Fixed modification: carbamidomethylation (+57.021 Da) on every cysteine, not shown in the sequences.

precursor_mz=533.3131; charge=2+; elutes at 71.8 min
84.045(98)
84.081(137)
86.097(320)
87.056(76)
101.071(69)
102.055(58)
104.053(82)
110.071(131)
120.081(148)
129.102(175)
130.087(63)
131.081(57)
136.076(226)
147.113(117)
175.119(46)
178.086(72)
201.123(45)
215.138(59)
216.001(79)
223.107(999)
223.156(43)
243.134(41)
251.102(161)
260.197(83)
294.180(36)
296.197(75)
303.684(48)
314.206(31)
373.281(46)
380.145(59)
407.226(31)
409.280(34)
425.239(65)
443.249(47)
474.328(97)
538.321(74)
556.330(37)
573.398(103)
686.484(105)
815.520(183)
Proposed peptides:
  SYEIVTLIK | 99%
PTMs: none
Elemental formula: C50H84N10O15
Mass error: -0.1 ppm
Explained intensity: 75%
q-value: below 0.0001
Organism: Streptococcus mutans
Precursor neutral mass: 1064.612 Da
Residues the ladder does not order: S1-Y2
What each peak is: 84.045 imm E-H2O | 84.081 imm K-NH3 | 86.097 imm L/I | 102.055 imm E | 129.102 y1-H2O | 130.087 y1-NH3 | 136.076 imm Y | 147.113 y1 | 201.123 internal VT | 215.138 internal TL | 223.107 a2 | 243.134 internal EI | 251.102 b2 | 260.197 y2 | 296.197 internal IVT-H2O | 314.206 internal IVT | 373.281 y3 | 380.145 b3 | 443.249 internal EIVT | 474.328 y4 | 573.398 y5 | 686.484 y6 | 815.520 y7

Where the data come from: Species: Streptococcus mutans serotype C. Conditions of this sample: material: cytoplasmic membrane; medium: Terleckyj defined medium; genotype: wild type. Digested with trypsin. Instrument for these spectra: Q Exactive HF.